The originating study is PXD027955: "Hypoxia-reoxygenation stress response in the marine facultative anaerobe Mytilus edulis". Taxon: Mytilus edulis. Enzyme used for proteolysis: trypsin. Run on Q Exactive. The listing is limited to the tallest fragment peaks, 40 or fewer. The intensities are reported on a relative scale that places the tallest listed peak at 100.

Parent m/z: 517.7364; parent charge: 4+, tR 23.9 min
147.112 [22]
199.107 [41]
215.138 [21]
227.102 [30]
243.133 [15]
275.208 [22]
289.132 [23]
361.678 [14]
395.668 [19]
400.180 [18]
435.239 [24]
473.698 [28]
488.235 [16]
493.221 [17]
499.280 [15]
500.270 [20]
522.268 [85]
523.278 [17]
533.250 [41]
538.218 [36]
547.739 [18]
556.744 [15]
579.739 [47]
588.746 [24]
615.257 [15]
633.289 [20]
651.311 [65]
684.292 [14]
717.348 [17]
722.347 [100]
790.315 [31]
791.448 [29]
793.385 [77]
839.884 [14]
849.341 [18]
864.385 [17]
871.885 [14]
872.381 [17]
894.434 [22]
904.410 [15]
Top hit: VPEATRDEM[+15.9949]ETAAESC[+57.0215]KK 99%
PTMs: oxidation on M9 and carbamidomethylation on C16
Precursor error: -4.0 ppm
Backbone bonds with an ion: 9 of 17
Matched peaks:
722.347: y6
522.268: y4
793.385: y7
651.311: y5
199.107: PE-CO internal
227.102: PE internal
435.239: y3
289.132: C[+57.0215]K internal
147.112: y1
275.208: y2
894.434: y8
872.381: y15++ M+1
361.678: y6++
871.885: y15++
839.884: y15-CH4SO++